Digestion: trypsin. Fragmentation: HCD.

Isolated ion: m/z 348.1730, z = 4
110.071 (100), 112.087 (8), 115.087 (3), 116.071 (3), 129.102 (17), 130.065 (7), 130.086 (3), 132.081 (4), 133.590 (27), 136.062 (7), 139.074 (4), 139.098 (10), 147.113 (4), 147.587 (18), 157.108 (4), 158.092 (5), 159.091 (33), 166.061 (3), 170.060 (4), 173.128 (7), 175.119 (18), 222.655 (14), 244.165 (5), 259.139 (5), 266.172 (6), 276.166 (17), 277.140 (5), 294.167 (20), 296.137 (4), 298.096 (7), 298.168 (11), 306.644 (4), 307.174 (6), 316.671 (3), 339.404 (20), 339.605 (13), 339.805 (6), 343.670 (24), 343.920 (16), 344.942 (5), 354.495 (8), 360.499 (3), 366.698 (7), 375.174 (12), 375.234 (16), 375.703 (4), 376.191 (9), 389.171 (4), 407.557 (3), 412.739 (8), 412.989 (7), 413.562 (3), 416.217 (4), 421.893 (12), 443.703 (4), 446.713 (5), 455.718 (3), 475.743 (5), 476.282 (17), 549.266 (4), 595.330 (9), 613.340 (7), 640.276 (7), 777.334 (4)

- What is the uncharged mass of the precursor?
  That works out to 1388.663 Da: (m/z − 1.00728) × 4.

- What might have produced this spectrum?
  RHWC[Carbamidomethyl]HHTVTR
Conf.: 0.99
Lower-ranked matches: none close

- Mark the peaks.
  110.071 (imm H); 112.087 (imm R-NH3); 139.074 (b2-NH3^2+); 147.587 (b2^2+); 157.108 (y1-H2O); 158.092 (y1-NH3); 159.091 (imm W); 175.119 (y1); 259.139 (y2-NH3); 266.172 (a2); 276.166 (y2); 277.140 (b2-NH3); 294.167 (b2); 298.096 (internal C[Carbamidomethyl]H); 298.168 (y5-H2O^2+); 307.174 (y5^2+); 343.670 (parent-H2O^4+); 343.920 (parent-H2O^4+ iso1); 366.698 (y6-H2O^2+); 375.234 (y3); 375.703 (y6^2+); 389.171 (b5^2+); 446.713 (y7-H2O^2+); 455.718 (y7^2+); 476.282 (y4); 595.330 (y5-H2O); 613.340 (y5); 640.276 (b4); 777.334 (b5)

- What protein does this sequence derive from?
  Collagen alpha-1(XXVI) chain (COL26A1, Q96A83), residues 53 to 62.

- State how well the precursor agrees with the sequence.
  Using the theoretical m/z of 348.1731, one obtains an error of -0.3 ppm.

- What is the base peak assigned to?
  The peak at m/z 110.071 comes from imm H, that is, the immonium ion of histidine.